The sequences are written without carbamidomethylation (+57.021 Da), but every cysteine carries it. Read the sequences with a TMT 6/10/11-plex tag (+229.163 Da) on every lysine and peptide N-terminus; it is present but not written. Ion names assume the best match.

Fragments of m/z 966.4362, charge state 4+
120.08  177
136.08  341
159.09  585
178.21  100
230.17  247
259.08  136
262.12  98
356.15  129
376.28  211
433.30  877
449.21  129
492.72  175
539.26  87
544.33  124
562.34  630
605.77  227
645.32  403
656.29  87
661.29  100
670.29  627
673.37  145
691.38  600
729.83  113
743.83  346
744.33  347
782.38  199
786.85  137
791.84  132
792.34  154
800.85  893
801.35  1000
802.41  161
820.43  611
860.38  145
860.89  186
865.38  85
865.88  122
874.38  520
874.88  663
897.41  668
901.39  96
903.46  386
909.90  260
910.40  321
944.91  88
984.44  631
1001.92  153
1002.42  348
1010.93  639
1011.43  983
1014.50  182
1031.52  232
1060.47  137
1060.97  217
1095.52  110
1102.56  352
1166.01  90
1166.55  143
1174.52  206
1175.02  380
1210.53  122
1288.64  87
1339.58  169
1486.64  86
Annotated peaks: 801.35 is b11^2 iso1; 1011.43 is b15^2 iso1; 800.85 is b11^2; 433.30 is y2; 897.41 is b5; 874.88 is b12^2 iso1; 1010.93 is b15^2; 984.44 is b6; 562.34 is y3; 670.29 is b9^2; 820.43 is y5; 691.38 is y4; 159.09 is W immonium; 874.38 is b12^2; 645.32 is b3; 903.46 is y6-CH4SO; 1175.02 is b18^2 iso1; 1102.56 is y8-CH4SO; 1002.42 is b15-NH3^2; 744.33 is b10^2 iso1; 743.83 is b10^2; 136.08 is Y immonium; 910.40 is b13^2 iso1; 909.90 is b13^2; 230.17 is whole tag; 1031.52 is y7-CH4SO; 605.77 is b8^2; 1060.97 is b16^2 iso1; 376.28 is y1; 1174.52 is b18^2; 782.38 is b4; 120.08 is F immonium; 492.72 is b6^2; 1339.58 is b9; 802.41 is y5-H2O; 792.34 is b11-NH3^2; 1001.92 is b15-H2O^2; 673.37 is y4-H2O; 1166.55 is y8; 1060.47 is b16^2; 791.84 is b11-H2O^2; 356.15 is int. PEE; 449.21 is b5^2; 544.33 is y3-H2O; 865.88 is b12-NH3^2; 1210.53 is b8; 1095.52 is y7; 661.29 is b9-H2O^2; 262.12 is int. FN; 901.39 is b13-NH3^2; 1166.01 is b18-NH3^2; 944.91 is b14-NH3^2; 1288.64 is y9-CH4SO; 539.26 is y7-H2O^2; 1486.64 is b10; 865.38 is b12-H2O^2
Leading candidate: WNDHDSPEEFNFASDVLDYWAQM(+15.99)EEEGK
Certainty: secure
Modifications: oxidation on M23
Calculated mass: 3861.7146 Da
Matched intensity: 94%
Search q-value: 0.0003
Source protein: Acyl-coenzyme A synthetase ACSM1, mitochondrial (Acsm1, Q91VA0)
Protein positions: 36-63
Taxon: Mus musculus
Precursor neutral mass: 3861.716 Da

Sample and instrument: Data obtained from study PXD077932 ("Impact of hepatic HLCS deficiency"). Sample from Mus musculus. Experimental condition: run type: fraction series; material: liver; genotype: Hlcs floxed; time: 24 h fasted; tmt mix: eGFP-injected control and iCre-injected Hlcs liver knockout; fraction: 14. Enzymatic digestion was performed using trypsin. Mass spectrometer: Orbitrap Fusion Lumos. Fragmentation method: HCD.